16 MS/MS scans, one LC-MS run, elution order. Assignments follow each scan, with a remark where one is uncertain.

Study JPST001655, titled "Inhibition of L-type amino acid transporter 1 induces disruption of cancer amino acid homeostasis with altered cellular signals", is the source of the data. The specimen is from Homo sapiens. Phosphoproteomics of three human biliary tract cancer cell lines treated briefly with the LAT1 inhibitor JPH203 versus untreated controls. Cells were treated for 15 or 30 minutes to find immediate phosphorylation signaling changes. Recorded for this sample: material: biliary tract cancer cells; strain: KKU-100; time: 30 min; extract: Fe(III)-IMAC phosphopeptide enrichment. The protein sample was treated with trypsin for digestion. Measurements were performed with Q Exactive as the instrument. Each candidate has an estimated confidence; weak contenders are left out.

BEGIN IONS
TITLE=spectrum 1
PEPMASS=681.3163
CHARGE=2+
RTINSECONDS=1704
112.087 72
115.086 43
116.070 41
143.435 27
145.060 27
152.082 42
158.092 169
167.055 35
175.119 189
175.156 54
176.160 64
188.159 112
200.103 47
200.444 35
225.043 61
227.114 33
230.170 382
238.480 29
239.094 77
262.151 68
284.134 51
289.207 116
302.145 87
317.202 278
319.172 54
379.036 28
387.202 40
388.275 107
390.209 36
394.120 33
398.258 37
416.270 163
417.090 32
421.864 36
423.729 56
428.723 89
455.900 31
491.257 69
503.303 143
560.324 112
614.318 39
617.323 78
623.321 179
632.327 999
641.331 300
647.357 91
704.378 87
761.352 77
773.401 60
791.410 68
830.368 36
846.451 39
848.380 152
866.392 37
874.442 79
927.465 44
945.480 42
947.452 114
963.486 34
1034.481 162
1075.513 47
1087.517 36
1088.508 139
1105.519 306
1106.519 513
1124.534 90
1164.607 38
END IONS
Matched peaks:
y1 175.119
y2 262.151
y3 319.172
y4 390.209
y5 491.257
b1 317.202
b2 416.270
b3 503.303
b4 560.324
b5 647.357
b6 704.378
y1-NH3 158.092
y3-NH3 302.145
y9-H3PO4 761.352
y10-H3PO4 848.380
y11-H3PO4 947.452
b2-H2O 398.258
b7-H3PO4 773.401
b8-H3PO4 874.442
b9-H3PO4 945.480
a1 289.207
a2 388.275
parent-H3PO4++ 632.327
internal-SG 145.060
Imm-R-NH3 112.087
intact tag 230.170
What it could be:
1. [TMT6plex]-SVSGSGS[Phospho]TAGSR, probability 95%

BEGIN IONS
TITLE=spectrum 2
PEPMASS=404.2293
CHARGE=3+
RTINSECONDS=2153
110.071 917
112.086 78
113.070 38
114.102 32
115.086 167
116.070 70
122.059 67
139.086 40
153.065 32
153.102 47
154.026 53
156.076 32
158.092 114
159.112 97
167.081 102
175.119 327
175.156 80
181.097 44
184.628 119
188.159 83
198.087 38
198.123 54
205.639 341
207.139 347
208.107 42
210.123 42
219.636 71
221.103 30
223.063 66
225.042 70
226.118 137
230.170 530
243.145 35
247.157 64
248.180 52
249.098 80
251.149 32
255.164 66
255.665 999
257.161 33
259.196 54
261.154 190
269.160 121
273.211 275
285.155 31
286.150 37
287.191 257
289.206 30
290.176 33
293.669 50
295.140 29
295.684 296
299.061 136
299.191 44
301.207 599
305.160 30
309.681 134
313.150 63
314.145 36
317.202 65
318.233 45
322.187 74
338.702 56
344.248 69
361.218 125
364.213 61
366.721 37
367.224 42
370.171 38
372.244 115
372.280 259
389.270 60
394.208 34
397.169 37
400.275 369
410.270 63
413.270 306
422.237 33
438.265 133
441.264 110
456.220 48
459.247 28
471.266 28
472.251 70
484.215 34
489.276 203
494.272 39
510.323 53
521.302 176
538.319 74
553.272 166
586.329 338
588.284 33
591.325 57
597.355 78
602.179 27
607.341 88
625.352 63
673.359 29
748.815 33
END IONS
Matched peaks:
y1 175.119
y3 361.218
y4 489.276
y5 586.329
y5++ 293.669
y6 673.359
b1 301.207
b2 372.244
b3 441.264
b4 538.319
b5 625.352
y1-NH3 158.092
y2-NH3 257.161
y4-H2O 471.266
y4-NH3 472.251
y5-NH3++ 285.155
b5-H2O 607.341
a1 273.211
a2 344.248
a3 413.270
a4 510.323
a5 597.355
internal-SPQ-H2O 295.140
internal-SPQ 313.150
Imm-R-NH3 112.086
intact tag 230.170
What it could be:
1. [TMT6plex]-AAS[Dehydrated]PSPQSVR, probability 85%
2. none of these, probability 15%

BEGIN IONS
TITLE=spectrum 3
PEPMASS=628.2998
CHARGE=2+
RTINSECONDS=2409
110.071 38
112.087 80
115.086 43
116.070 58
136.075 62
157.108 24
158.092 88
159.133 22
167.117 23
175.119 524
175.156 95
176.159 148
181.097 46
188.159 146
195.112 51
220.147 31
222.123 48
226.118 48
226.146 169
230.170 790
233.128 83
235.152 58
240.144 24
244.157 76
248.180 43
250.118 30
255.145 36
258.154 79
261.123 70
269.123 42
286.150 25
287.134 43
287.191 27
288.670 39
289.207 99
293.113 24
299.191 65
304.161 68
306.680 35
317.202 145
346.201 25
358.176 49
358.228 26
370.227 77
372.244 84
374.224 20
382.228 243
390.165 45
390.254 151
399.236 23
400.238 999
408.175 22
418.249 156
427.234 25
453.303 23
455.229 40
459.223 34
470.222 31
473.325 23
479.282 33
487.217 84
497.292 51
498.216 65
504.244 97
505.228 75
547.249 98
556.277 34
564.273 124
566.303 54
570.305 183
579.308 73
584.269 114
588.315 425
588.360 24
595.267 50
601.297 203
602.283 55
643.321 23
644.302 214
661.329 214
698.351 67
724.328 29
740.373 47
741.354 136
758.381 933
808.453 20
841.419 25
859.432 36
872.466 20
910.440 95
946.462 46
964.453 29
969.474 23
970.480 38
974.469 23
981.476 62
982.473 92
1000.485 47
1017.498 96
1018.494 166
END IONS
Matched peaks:
y1 175.119
y2 304.161
y4 564.273
y5 661.329
y6 758.381
b1 317.202
b2 498.216
b3 595.267
y1-H2O 157.108
y1-NH3 158.092
y2-H2O 286.150
y2-NH3 287.134
y4-NH3 547.249
y5-H2O 643.321
y5-NH3 644.302
y6-H2O 740.373
y6-NH3 741.354
y7-H3PO4 841.419
b2-H3PO4 400.238
b3-H3PO4 497.292
a1 289.207
a2 470.222
parent-H3PO4++ 579.308
internal-PP-CO 167.117
internal-PP 195.112
internal-PY-CO 233.128
internal-PY 261.123
internal-YE 293.113
internal-PPY 358.176
internal-PYE 390.165
internal-PPPY 455.229
internal-PPYE 487.217
internal-PPPYE 584.269
Imm-R-NH3 112.087
Imm-Y 136.075
intact tag 230.170
What it could be:
1. [TMT6plex]-ST[Phospho]PPPYER, probability 95%

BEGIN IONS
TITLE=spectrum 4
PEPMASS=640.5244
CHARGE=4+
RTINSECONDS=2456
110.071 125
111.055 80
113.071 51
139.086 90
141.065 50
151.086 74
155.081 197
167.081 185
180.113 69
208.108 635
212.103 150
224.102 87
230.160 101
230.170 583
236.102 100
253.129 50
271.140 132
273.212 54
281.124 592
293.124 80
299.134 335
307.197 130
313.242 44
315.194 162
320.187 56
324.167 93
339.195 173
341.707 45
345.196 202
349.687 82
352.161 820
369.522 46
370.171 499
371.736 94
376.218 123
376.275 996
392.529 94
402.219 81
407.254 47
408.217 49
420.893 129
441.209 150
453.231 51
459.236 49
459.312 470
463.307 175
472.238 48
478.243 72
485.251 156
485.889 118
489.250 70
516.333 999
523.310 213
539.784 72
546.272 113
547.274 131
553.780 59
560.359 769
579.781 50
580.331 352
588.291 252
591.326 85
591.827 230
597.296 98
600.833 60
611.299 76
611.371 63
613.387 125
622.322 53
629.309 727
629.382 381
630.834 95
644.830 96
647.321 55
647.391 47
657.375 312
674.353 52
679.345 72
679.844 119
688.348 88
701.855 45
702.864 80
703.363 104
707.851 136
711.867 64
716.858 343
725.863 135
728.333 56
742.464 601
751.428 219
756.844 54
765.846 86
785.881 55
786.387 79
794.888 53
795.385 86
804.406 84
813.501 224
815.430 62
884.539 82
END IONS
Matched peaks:
y1 376.275
y2 523.310
y3 580.331
y4++ 339.195
b1 345.196
b2 402.219
b3 489.250
b4 546.272
b5 647.321
y2-CH4SO 459.312
y3-CH4SO 516.333
y4-CH4SO 613.387
y4-CH4SO++ 307.197
b5-H2O 629.309
b8-H3PO4++ 485.251
b9-H3PO4++ 553.780
b10-H3PO4++ 597.296
b13-H3PO4++ 765.846
Imm-H 110.071
intact tag 230.170
What it could be:
1. [TMT6plex]-DGSGTPS[Phospho]RHSLS[Phospho]GSS[Phospho]PGM[Oxidation]K[TMT6plex], probability 25%
2. [TMT6plex]-DGSGT[Phospho]PSRHSLS[Phospho]GSS[Phospho]PGM[Oxidation]K[TMT6plex], probability 25%
3. [TMT6plex]-DGSGTPS[Phospho]RHSLSGS[Phospho]S[Phospho]PGM[Oxidation]K[TMT6plex], probability 15%
4. [TMT6plex]-DGSGT[Phospho]PSRHSLSGS[Phospho]S[Phospho]PGM[Oxidation]K[TMT6plex], probability 10%
5. none of these, probability 25%
Same sequence; the site is what is uncertain.

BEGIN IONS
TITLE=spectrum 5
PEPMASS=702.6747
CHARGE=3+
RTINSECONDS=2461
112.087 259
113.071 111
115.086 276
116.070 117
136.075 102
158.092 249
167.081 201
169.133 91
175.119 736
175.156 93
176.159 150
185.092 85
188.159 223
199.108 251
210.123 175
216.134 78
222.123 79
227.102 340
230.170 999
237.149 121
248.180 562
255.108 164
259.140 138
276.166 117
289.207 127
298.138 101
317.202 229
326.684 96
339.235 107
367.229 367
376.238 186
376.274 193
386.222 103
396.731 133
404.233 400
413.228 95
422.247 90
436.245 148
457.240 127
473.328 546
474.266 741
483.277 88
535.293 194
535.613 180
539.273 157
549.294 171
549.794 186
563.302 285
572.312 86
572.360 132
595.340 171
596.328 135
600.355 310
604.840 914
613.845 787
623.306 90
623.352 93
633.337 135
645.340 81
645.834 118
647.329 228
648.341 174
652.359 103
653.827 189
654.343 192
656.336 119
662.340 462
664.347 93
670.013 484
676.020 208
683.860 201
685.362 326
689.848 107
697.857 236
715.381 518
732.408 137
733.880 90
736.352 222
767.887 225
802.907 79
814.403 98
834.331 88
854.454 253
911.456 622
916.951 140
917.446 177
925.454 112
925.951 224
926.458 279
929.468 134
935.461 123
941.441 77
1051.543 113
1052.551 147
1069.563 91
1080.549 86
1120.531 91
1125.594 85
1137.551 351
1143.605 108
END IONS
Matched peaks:
y1 175.119
y2 276.166
y4 474.266
b1 317.202
b2 404.233
b4 600.355
b5 715.381
b6++ 436.245
b8++ 549.294
b10++ 662.340
b11++ 697.857
y1-NH3 158.092
y2-NH3 259.140
y4-NH3 457.240
y7-H3PO4 685.362
y8-H3PO4 814.403
y9-H3PO4 911.456
y11-H3PO4 1137.551
y12-H3PO4++ 647.329
y15-H3PO4++ 802.907
b2-H2O 386.222
b3-H2O 483.277
b6-NH3 854.454
b8-NH3 1080.549
b10-NH3++ 653.827
b13-H3PO4++ 767.887
a1 289.207
a2 376.238
a4 572.360
parent-H3PO4+++ 670.013
internal-PEA 298.138
Imm-R-NH3 112.087
intact tag 230.170
b8++ M+1 549.794
What it could be:
1. [TMT6plex]-SSPVDRPEPEAAS[Phospho]PTTR, probability 99%

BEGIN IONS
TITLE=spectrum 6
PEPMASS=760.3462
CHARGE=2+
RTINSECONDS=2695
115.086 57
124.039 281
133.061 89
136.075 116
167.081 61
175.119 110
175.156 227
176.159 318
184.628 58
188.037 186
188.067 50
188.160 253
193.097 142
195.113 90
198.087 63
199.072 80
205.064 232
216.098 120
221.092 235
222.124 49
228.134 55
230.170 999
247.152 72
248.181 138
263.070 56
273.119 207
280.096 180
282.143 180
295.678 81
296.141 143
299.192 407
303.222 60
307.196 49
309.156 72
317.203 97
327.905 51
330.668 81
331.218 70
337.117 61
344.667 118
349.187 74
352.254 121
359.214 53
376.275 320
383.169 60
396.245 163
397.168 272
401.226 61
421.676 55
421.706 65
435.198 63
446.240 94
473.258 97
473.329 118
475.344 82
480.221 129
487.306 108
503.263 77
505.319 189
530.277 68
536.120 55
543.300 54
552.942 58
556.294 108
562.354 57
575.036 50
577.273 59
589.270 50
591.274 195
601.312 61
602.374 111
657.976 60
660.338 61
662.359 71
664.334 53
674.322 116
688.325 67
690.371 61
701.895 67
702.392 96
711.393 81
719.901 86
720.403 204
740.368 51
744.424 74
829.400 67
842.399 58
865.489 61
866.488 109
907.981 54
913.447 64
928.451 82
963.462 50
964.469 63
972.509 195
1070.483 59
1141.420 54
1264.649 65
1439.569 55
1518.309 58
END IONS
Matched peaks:
y1 133.061
y2 280.096
y3 337.117
b1 397.168
b3 591.274
b4 688.325
b6 842.399
b9 1070.483
y2-CH4SO 216.098
y2-NH3 263.070
y3-CH4SO 273.119
b2-H3PO4 396.245
b6-H3PO4 744.424
b9-H3PO4 972.509
intact tag 230.170
What it could be:
1. [TMT6plex]-S[Phospho]PPPPGGGNLGM[Oxidation]N, probability 90%

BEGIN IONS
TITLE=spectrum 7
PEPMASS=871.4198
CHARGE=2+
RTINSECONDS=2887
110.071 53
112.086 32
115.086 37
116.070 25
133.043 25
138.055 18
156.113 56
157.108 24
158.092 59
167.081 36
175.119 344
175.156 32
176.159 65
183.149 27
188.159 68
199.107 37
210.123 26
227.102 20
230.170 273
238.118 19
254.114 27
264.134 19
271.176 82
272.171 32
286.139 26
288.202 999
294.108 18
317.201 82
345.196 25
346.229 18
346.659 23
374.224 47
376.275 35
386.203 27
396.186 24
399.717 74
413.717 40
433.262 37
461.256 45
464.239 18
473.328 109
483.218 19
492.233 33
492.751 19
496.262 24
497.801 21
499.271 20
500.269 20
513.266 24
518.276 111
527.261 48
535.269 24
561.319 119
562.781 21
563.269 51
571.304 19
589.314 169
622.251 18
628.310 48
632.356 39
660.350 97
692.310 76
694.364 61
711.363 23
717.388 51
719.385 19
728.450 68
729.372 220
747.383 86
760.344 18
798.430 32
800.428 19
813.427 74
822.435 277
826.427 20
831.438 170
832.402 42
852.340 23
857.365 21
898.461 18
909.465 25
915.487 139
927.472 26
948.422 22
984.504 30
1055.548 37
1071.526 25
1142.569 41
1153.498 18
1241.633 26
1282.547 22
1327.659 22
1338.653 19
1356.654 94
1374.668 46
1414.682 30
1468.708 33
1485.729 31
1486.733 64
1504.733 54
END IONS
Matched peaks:
y1 175.119
y2 288.202
y7 717.388
y9 915.487
b1 317.201
b2 374.224
b3 461.256
b4 518.276
b5 589.314
b6 660.350
y1-H2O 157.108
y1-NH3 158.092
y2-NH3 271.176
y3-NH3 386.203
y8-H2O 800.428
y9-NH3 898.461
y11-H3PO4 1055.548
y15-H3PO4 1327.659
b4-H2O 500.269
b5-H2O 571.304
b7-H3PO4 729.372
b8-H3PO4 826.427
b9-H3PO4 927.472
b11-H3PO4 1071.526
b12-H3PO4 1142.569
b13-H3PO4 1241.633
b14-H3PO4 1356.654
a2 346.229
a3 433.262
a5 561.319
a6 632.356
parent-H3PO4++ 822.435
internal-PT 199.107
internal-AVD 286.139
internal-PTGSAV 513.266
Imm-R-NH3 112.086
intact tag 230.170
What it could be:
1. [TMT6plex]-SGSGAAS[Phospho]PTGSAVDIR, probability 98%

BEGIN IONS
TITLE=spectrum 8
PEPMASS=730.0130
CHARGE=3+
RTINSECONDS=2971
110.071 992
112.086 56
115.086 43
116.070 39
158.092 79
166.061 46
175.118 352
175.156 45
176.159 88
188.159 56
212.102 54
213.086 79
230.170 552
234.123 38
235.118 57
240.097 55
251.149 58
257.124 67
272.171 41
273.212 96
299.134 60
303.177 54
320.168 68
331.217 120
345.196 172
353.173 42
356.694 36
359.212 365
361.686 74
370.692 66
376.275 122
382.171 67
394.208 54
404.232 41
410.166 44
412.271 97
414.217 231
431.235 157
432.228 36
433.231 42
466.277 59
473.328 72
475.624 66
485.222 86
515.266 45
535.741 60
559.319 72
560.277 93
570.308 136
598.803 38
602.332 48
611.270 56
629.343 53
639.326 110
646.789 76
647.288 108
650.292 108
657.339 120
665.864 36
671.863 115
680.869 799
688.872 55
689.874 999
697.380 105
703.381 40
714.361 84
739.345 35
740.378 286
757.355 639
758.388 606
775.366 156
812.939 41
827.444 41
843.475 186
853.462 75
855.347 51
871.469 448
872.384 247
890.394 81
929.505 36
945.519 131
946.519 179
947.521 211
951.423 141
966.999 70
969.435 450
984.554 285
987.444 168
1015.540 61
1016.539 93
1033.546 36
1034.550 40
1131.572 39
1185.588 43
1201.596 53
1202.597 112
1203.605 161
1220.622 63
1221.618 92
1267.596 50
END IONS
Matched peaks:
y1 175.118
y3 303.177
y4 431.235
y5 560.277
b1 359.212
b3 570.308
b4 657.339
b5 758.388
b6 871.469
b7 984.554
y1-NH3 158.092
y8-H3PO4 757.355
y9-H3PO4 872.384
y10-H3PO4 969.435
y10-H3PO4++ 485.222
b4-H2O 639.326
b5-H2O 740.378
b6-H2O 853.462
a1 331.217
a4 629.343
a6 843.475
internal-PN 212.102
internal-PN[Deamidated] 213.086
internal-HP 235.118
internal-LH 251.149
internal-QGA 257.124
internal-PNS 299.134
Imm-H 110.071
Imm-R-NH3 112.086
intact tag 230.170
What it could be:
1. [TMT6plex]-EPNSTILHPN[Deamidated]GGT[Phospho]EQGAR, probability 90%

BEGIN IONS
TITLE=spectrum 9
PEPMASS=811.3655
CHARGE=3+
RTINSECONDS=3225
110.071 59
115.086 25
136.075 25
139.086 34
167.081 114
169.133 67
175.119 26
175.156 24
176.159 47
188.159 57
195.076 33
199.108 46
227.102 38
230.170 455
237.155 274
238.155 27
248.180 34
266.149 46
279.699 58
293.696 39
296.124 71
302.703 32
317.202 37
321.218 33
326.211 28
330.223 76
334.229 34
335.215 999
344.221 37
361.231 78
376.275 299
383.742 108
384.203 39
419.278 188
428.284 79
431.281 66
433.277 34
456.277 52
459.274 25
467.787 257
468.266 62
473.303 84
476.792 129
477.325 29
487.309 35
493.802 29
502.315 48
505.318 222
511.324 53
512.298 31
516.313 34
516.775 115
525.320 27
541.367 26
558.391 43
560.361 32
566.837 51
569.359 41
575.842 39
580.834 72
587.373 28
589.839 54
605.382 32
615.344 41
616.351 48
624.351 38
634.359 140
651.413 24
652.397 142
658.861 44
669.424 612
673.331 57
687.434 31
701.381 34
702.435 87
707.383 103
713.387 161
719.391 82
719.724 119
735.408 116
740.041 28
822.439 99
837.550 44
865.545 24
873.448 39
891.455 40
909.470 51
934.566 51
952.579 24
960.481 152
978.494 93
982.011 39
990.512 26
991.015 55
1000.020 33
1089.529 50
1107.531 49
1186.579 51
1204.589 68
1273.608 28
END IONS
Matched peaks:
y1 376.275
y2 505.318
y3 634.359
y4 735.408
y5 822.439
y6 909.470
b1 317.202
b2 473.303
b2++ 237.155
b3++ 293.696
b4++ 384.203
y2-H2O 487.309
y3-H2O 616.351
y6-H2O 891.455
y7-H3PO4 978.494
y8-H3PO4 1107.531
y9-H3PO4 1204.589
b2-NH3 456.277
b3-NH3 569.359
b4-H3PO4 669.424
b4-H3PO4++ 335.215
b5-H3PO4++ 383.742
b6-H3PO4 865.545
b6-H3PO4++ 433.277
b7-H3PO4++ 516.775
a3 558.391
internal-PE-CO 199.108
internal-PE 227.102
intact tag 230.170
What it could be:
1. [TMT6plex]-SRLT[Phospho]PVS[Phospho]PES[Phospho]SSTEEK[TMT6plex], probability 65%
2. [TMT6plex]-SRLT[Phospho]PVS[Phospho]PESS[Phospho]STEEK[TMT6plex], probability 25%
3. [TMT6plex]-SRLT[Phospho]PVSPES[Phospho]S[Phospho]STEEK[TMT6plex], probability 5%
Same sequence; the site is what is uncertain.

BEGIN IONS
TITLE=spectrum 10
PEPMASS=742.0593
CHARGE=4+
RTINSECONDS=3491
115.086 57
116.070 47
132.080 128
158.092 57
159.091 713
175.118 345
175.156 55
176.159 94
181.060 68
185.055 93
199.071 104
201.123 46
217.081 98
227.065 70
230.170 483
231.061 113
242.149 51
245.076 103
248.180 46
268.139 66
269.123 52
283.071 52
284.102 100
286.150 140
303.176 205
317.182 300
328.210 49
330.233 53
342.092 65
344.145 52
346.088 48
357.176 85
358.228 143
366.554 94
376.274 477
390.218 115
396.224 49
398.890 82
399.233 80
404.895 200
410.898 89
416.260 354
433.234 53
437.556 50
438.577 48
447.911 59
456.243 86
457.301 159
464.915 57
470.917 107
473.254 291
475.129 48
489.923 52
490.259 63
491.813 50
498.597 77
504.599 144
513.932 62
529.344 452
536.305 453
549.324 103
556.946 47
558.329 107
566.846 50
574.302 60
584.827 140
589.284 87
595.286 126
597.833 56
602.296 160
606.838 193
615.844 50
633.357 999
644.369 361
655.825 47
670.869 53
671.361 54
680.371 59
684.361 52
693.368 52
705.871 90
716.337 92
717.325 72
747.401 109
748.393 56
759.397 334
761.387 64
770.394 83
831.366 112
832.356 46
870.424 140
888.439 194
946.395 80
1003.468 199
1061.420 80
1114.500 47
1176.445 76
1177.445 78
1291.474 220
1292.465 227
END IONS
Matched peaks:
y1 175.118
y2 303.176
y3 416.260
y4 529.344
y5 644.369
y6 759.397
y7 888.439
y8 1003.468
y1-NH3 158.092
y2-NH3 286.150
y3-NH3 399.233
y7-H2O 870.424
y9-H2O 1114.500
b4-H3PO4++ 457.301
b7-H3PO4++ 655.825
internal-DDL 344.145
internal-DEDD 475.129
intact tag 230.170
What it could be:
1. [TMT6plex]-RK[TMT6plex]TS[Phospho]S[Phospho]DDES[Phospho]EEDEDDLLQR, probability 60%
2. [TMT6plex]-RK[TMT6plex]T[Phospho]SS[Phospho]DDES[Phospho]EEDEDDLLQR, probability 15%
3. none of these, probability 25%
Same sequence; the site is what is uncertain.

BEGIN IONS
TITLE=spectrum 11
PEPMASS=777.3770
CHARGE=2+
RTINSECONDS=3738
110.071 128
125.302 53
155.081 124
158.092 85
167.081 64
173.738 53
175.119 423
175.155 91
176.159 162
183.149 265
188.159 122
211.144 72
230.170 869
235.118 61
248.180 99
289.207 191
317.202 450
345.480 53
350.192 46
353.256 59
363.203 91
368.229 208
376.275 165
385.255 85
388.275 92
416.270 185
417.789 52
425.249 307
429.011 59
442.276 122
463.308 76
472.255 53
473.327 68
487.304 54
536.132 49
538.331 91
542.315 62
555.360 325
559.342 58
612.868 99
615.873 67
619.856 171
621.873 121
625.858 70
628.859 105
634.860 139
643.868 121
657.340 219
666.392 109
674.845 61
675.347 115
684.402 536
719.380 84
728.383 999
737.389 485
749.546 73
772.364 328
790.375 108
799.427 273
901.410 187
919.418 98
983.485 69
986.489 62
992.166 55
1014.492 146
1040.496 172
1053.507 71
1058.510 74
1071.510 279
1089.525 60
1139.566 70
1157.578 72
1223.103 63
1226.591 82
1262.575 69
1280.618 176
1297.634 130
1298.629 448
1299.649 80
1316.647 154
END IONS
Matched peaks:
y1 175.119
y3 385.255
y4 442.276
y5 555.360
y6 684.402
y7 799.427
b1 317.202
b2 416.270
y1-NH3 158.092
y3-NH3 368.229
y4-NH3 425.249
y5-NH3 538.331
y6-H2O 666.392
y9-H3PO4 983.485
y10-H3PO4 1040.496
y11-H3PO4 1139.566
b4-H3PO4 542.315
b5-H3PO4 657.340
b6-H3PO4 772.364
b7-H3PO4 901.410
b8-H3PO4 1014.492
b9-H3PO4 1071.510
a1 289.207
a2 388.275
parent-H3PO4++ 728.383
internal-GP 155.081
internal-PI-CO 183.149
internal-PI 211.144
intact tag 230.170
What it could be:
1. [TMT6plex]-SVGS[Phospho]DDELGPIR, probability 99%

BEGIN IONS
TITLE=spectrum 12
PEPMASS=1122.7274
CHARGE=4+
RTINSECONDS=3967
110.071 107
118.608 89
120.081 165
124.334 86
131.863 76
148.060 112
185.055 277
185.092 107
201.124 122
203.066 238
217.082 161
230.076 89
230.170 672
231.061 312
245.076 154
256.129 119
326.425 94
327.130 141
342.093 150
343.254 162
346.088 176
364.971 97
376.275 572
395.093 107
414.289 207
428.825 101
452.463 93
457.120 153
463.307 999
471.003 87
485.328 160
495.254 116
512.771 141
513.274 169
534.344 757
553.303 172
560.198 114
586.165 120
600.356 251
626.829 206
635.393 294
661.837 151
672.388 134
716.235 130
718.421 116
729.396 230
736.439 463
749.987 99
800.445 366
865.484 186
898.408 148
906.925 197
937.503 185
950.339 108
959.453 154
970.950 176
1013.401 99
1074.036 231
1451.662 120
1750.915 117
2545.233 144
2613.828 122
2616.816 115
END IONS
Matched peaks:
y1 376.275
y2 463.307
y3 534.344
y4 635.393
y5 736.439
y6 865.484
b4 672.388
b5 800.445
b6 937.503
b7++ 512.771
b9++ 626.829
b8-H2O++ 553.303
Imm-H 110.071
intact tag 230.170
b7++ M+1 513.274
What it could be:
1. [TMT6plex]-TINNQHSVESQDNDQPDYDS[Phospho]VAS[Phospho]DEDTDLETTASK[TMT6plex] as its M+1 isotope, probability 10%
2. [TMT6plex]-TINNQHSVES[Phospho]QDNDQPDYDS[Phospho]VASDEDTDLETTASK[TMT6plex] as its M+1 isotope, probability 10%
3. [TMT6plex]-TINNQHSVES[Phospho]QDNDQPDYDSVAS[Phospho]DEDTDLETTASK[TMT6plex] as its M+1 isotope, probability 10%
4. [TMT6plex]-TINNQHSVESQDNDQPDYDS[Phospho]VASDEDT[Phospho]DLETTASK[TMT6plex] as its M+1 isotope, probability 10%
5. none of these, probability 60%
Same sequence; the site is what is uncertain.

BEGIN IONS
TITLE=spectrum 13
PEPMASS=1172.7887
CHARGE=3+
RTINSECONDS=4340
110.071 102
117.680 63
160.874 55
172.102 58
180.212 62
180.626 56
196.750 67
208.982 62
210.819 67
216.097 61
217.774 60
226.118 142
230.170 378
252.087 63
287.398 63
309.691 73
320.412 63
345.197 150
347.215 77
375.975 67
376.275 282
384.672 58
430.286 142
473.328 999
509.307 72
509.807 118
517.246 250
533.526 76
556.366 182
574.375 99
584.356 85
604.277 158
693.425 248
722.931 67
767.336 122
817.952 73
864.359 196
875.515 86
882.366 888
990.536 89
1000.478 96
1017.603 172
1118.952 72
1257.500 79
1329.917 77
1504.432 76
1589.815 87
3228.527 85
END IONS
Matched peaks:
y1 376.275
y2 473.328
b1 345.197
b3 517.246
b4 604.277
b5 767.336
b6 882.366
b9 1257.500
y3-H3PO4 556.366
y4-H3PO4 693.425
y4-H3PO4++ 347.215
y7-H3PO4 1017.603
y7-H3PO4++ 509.307
b6-H2O 864.359
internal-PQ 226.118
Imm-H 110.071
intact tag 230.170
What it could be:
1. [TMT6plex]-DGDSYDPYDFS[Phospho]DT[Phospho]EEEM[Oxidation]PQVHT[Phospho]PK[TMT6plex], probability 75%
2. none of these, probability 25%

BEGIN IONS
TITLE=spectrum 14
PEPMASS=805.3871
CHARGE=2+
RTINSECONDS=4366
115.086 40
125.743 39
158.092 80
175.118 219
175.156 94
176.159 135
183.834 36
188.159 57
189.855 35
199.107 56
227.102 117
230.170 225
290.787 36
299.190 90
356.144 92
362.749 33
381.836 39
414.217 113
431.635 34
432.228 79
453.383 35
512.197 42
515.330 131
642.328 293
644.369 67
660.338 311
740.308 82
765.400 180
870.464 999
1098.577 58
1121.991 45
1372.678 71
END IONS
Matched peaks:
y1 175.118
y5 515.330
y6 644.369
y8 870.464
y10 1098.577
b2 512.197
b4 740.308
y1-NH3 158.092
b2-H3PO4 414.217
b4-H3PO4 642.328
internal-PE-CO 199.107
internal-PE 227.102
internal-PEE 356.144
intact tag 230.170
What it could be:
1. [TMT6plex]-S[Phospho]DLDPEELAGVR, probability 90%

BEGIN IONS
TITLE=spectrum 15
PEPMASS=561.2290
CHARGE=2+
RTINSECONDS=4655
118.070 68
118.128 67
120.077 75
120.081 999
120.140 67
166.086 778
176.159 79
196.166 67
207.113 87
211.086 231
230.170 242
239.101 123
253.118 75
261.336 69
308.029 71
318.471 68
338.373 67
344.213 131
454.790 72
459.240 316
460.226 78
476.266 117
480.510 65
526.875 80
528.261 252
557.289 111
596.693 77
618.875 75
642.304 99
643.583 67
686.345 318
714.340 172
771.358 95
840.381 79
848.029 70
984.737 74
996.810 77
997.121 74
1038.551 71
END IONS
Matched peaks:
y1 166.086
y2 253.118
b1 344.213
b2 459.240
b3-H3PO4 528.261
b4-H3PO4 714.340
b5-H3PO4 771.358
Imm-F 120.081
intact tag 230.170
What it could be:
1. [TMT6plex]-NDS[Phospho]WGSF, probability 99%

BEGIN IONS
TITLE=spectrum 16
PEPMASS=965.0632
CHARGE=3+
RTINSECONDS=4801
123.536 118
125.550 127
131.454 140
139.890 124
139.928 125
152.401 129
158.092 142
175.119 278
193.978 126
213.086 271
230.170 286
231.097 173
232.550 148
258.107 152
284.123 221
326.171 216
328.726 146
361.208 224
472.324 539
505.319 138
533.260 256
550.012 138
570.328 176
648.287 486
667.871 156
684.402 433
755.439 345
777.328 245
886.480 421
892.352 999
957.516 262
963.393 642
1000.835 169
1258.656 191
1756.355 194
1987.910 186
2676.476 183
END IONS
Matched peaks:
y1 175.119
y4 472.324
y6 684.402
y7 755.439
y8 886.480
y9 957.516
y12 1258.656
b1 361.208
b3 533.260
b4 648.287
b5 777.328
b6 892.352
b7 963.393
y1-NH3 158.092
y5-NH3 570.328
internal-PD 213.086
internal-TE 231.097
internal-APD 284.123
internal-PDI 326.171
intact tag 230.170
What it could be:
1. [TMT6plex]-MGDDEDAC[Carbamidomethyl]S[Phospho]DTEATEAMAPDILAR, probability 60%
2. [TMT6plex]-MGDDEDAC[Carbamidomethyl]SDT[Phospho]EATEAMAPDILAR, probability 35%
Same sequence; the site is what is uncertain.